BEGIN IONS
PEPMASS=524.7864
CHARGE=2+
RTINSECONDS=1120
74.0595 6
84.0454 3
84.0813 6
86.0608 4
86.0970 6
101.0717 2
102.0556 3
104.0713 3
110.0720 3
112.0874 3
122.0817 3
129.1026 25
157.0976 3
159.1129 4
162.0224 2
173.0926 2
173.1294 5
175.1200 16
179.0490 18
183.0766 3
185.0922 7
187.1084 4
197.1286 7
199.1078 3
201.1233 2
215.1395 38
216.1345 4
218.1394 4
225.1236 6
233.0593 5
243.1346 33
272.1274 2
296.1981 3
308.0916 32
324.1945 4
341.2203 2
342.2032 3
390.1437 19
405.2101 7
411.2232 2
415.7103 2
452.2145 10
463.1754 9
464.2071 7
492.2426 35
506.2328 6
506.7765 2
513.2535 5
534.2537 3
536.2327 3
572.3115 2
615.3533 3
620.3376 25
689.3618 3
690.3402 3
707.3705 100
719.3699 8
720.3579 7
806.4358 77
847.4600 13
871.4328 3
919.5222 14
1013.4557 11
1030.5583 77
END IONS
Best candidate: ELVSKSTER 99%
Modifications: none; Monoisotopic mass: 1047.5560 Da; Precursor mass error: +2.1 ppm; Organism: Homo sapiens; Residues whose order the peaks leave open: T7-E8
Peak annotations: 707.3705: y6, 806.4358: y7, 215.1395: a2, 492.2426: y4, 243.1346: b2, 620.3376: y5, 175.1200: y1, 919.5222: y8, 405.2101: y3, 225.1236: b2-H2O, 86.0970: immonium L/I, 74.0595: immonium T, 84.0813: immonium K-NH3, 187.1084: int. VS, 324.1945: b3-H2O, 159.1129: int. VS-CO, 216.1345: int. SK, 690.3402: y6-NH3, 84.0454: immonium E-H2O, 342.2032: b3, 112.0874: immonium R-NH3, 689.3618: y6-H2O, 102.0556: a1, 411.2232: b4-H2O

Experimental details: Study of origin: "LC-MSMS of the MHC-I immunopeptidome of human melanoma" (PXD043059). Organism of origin: Homo sapiens. Conditions of this sample: extract: MHC class I immunoprecipitated peptides. Prep note: protease digestion skipped. Which instrument? orbitrap.